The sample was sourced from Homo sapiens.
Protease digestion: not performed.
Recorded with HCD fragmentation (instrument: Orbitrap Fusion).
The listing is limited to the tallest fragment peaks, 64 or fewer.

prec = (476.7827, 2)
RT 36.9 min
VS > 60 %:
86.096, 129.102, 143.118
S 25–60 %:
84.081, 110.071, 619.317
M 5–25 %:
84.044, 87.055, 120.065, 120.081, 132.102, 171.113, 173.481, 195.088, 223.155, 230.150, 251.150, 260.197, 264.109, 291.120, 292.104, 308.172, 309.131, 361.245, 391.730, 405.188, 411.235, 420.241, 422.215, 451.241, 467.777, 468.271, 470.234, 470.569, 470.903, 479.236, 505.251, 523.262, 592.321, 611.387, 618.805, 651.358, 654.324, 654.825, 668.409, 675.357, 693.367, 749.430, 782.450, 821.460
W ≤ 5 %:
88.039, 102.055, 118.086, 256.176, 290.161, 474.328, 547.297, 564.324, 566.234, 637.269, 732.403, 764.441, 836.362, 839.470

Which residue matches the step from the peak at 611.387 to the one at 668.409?
The step is 57.022; glycine (G) has residue mass 57.021 and matches it.

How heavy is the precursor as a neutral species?
Result 951.551 Da; calc: (m/z − 1.00728) × 2.

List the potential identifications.
GLNGHLTKL
ID confidence: very high

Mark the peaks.
| m/z | ion |
|---|---|
| 86.096 | immonium L/I |
| 143.118 | a2 |
| 84.081 | immonium K-NH3 |
| 110.071 | immonium H |
| 309.131 | int(NGH) |
| 782.450 | y7 |
| 171.113 | b2 |
| 693.367 | b7 |
| 195.088 | int(GH) |
| 87.055 | immonium N |
| 260.197 | y2 |
| 411.235 | b8(2+) |
| 468.271 | parent-NH3(2+) |
| 132.102 | y1 |
| 391.730 | y7(2+) |
| 422.215 | int(LNGH) |
| 592.321 | b6 |
| 251.150 | int(HL) |
| 467.777 | parent-H2O(2+) |
| 479.236 | b5 |
| 668.409 | y6 |
| 230.150 | int(TK) |
| 361.245 | y3 |
| 451.241 | a5 |
| 308.172 | int(GHL) |
| 611.387 | y5 |
| 223.155 | int(HL-CO) |
| 821.460 | b8 |
| 675.357 | b7-H2O |
| 474.328 | y4 |
| 764.441 | y7-H2O |
| 564.324 | a6 |

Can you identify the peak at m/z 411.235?
The annotation at m/z 411.235 is b8(2+), which stands for the first 8 residues (GLNGHLTK), charge 2+.